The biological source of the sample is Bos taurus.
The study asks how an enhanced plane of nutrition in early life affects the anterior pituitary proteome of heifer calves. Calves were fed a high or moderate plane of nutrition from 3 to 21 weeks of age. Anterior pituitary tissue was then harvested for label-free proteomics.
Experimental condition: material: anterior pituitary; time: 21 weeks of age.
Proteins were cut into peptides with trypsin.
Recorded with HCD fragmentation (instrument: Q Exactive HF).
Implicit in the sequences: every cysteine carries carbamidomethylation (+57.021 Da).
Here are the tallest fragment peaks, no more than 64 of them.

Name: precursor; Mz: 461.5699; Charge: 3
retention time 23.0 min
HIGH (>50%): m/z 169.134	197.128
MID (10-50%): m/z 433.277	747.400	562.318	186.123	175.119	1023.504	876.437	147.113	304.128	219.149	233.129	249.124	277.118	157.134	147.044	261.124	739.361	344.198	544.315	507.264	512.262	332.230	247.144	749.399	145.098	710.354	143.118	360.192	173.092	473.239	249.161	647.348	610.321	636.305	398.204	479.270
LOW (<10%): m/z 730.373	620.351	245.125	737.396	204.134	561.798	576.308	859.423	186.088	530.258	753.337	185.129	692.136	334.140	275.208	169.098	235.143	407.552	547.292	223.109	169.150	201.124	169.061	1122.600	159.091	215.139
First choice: YPVFEGQETGKK, probability 0.99
Mass error: +0.1 ppm
Intensity explained: 40%
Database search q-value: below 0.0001
Measured neutral mass: 1381.688 Da
Order not fixed by the main ion series: G6-Q7
Assignments: {"y1+": 147.113, "y2+": 275.208, "y3+": 332.230, "y4+": 433.277, "y5+": 562.318, "y7+": 747.400, "y8+": 876.437, "y9+": 1023.504, "y9++": 512.262, "y10+": 1122.600, "y10++": 561.798, "y11++": 610.321, "b2+": 261.124, "b3+": 360.192, "b4+": 507.264, "b5+": 636.305, "y5-H2O+": 544.315, "y7-NH3+": 730.373, "y8-NH3+": 859.423, "a2+": 233.129, "int(FEG)": 334.140, "int(PVF)": 344.198, "int(PVFE)": 473.239, "int(PVFEG)": 530.258}